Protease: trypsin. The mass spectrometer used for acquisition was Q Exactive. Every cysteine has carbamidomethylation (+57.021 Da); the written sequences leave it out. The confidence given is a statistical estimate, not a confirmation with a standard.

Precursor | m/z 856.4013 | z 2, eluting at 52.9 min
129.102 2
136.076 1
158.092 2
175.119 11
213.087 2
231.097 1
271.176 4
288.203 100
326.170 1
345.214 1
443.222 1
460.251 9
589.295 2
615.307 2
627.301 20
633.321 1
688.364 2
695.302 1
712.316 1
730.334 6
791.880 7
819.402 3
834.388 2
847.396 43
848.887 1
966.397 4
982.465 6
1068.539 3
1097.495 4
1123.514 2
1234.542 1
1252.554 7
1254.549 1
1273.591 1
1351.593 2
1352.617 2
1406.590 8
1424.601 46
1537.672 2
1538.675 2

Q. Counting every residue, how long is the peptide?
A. 14 residues.

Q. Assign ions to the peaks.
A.
y2: 288.203
b12: 1424.601
precursor-H2O^2+: 847.396
y10^2+: 627.301
y1: 175.119
y4: 460.251
b12-H2O: 1406.590
b10: 1252.554
y13^2+: 791.880
y8: 982.465
b6: 730.334
y9: 1097.495
y2-NH3: 271.176
y7: 819.402
y5: 589.295
y11-NH3: 1351.593
y6: 688.364
b13 isotope: 1538.675
b9: 1123.514
b2-H2O: 213.087
y1-NH3: 158.092
b5: 615.307
b13: 1537.672
b2: 231.097
b10-H2O: 1234.542
immonium Y: 136.076
b3-H2O: 326.170
y4-NH3: 443.222

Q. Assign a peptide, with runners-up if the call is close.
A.
1. ETIDRDYMVEGDLR (99%)

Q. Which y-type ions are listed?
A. y1, y2, y4, y5, y6, y7, y8, y9, y10 and y13.

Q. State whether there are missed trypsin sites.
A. Yes, 1: after R5.

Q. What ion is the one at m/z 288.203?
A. The peak at m/z 288.203 is y2: the last 2 residues (LR), charge 1+.